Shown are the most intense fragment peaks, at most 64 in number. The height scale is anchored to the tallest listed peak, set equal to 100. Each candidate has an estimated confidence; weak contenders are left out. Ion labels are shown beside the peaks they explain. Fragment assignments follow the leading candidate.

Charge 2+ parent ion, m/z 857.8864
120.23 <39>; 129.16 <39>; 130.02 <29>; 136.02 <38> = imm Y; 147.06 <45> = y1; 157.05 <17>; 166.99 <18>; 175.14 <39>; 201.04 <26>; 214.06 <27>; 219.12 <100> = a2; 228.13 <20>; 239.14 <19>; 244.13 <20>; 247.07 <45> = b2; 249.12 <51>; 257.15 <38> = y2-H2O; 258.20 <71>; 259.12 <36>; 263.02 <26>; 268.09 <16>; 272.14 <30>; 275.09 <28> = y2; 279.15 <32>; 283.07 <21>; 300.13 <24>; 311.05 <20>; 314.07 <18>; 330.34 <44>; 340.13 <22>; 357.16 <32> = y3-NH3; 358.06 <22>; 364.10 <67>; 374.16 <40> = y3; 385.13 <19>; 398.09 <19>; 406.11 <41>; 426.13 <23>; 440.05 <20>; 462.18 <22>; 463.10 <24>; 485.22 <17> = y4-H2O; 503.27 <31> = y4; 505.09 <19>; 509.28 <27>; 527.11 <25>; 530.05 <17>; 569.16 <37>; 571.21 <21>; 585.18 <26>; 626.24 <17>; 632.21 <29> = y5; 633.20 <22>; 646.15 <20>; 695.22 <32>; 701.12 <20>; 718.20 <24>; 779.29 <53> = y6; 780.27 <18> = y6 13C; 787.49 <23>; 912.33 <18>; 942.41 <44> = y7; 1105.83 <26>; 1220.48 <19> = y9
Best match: VFTM(+15.99)DYYFEEVQK, probability 0.99
Modified residues: oxidation on M4
Precursor mass error: -0.8 ppm
Share of listed intensity explained: 30%
Bond coverage: 9 of 12
Order taken from the database: V1-F2, T3-M4, D5-Y6

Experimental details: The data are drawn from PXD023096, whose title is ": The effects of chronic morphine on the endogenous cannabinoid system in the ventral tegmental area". The sample was taken from Rattus norvegicus. Conditions of this sample: strain: Sprague Dawley; material: ventral tegmental area tissue; extract: RIPA lysate, SDS-PAGE in-gel trypsin digest. The spectra were recorded on Orbitrap Fusion Lumos. Fragment m/z values are accurate only to about 0.5.